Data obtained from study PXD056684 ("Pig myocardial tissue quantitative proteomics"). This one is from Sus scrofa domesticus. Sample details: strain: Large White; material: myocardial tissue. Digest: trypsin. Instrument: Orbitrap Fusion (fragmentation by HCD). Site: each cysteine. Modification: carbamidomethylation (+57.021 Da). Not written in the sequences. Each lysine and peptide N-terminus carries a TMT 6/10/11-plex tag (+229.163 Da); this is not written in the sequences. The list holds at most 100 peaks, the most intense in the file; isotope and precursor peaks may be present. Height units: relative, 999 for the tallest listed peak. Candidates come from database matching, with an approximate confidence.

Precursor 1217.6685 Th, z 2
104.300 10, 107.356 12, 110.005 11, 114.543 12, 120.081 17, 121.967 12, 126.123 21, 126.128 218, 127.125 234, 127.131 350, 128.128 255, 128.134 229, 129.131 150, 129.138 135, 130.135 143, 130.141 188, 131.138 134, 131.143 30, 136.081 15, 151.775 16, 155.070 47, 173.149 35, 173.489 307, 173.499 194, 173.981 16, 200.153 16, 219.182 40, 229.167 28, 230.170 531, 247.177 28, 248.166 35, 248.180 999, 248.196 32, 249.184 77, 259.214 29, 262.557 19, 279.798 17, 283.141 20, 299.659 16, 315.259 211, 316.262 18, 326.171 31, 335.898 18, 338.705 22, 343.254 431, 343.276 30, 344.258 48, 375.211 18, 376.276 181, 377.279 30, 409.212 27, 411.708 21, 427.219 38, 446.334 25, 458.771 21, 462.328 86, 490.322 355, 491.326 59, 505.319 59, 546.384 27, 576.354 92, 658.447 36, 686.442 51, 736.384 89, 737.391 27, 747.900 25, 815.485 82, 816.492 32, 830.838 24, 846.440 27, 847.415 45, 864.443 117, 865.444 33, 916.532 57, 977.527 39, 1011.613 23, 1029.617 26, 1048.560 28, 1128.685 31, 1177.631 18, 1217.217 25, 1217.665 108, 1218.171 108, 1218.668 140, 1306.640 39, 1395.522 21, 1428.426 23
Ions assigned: 376.276 is y1 +K; 505.319 is y2 +E; 576.354 is y3 +A; 736.384 is y4 +C; 864.443 is y5 +Q; 977.527 is y6 +I; 1048.560 is y7 +A; 1306.640 is y9 +EE; 343.254 is b1 +I; 490.322 is b2 +F; 686.442 is b4 +PV; 815.485 is b5 +E; 916.532 is b6 +T; 1029.617 is b7 +L; 1128.685 is b8 +V; 846.440 is y5-H2O; 847.415 is y5-NH3; 1011.613 is b7-H2O; 315.259 is a1; 462.328 is a2; 658.447 is a4; 1217.665 is precursor(2+); 326.171 is internal-PVE; 427.219 is internal-PVET; 120.081 is immonium F; 230.170 is tag ion; 126.123 is tag reporter; 126.128 is tag reporter; 127.125 is tag reporter; 127.131 is tag reporter; 128.128 is tag reporter; 128.134 is tag reporter; 129.131 is tag reporter; 129.138 is tag reporter; 130.135 is tag reporter; 130.141 is tag reporter; 131.138 is tag reporter; 131.143 is tag reporter; 316.262 is a1 isotope; 344.258 is b1 isotope; 377.279 is y1 isotope; 491.326 is b2 isotope; 737.391 is y4 isotope; 816.492 is b5 isotope; 865.444 is y5 isotope; 1218.171 is precursor(2+) isotope; 1218.668 is precursor(2+) 2nd isotope
Call: IFPVETLVEEAIQCAEK
ID confidence: near certain
Also possible: none close
Modified residues: only the fixed ones | Molecular formula: C104[13C]8H182N22[15N]2O33S | Error: -0.3 ppm | Backbone bonds with an ion: 14 of 16 | Measured neutral mass: 2433.322 Da | Residues the ladder does not order: P3-V4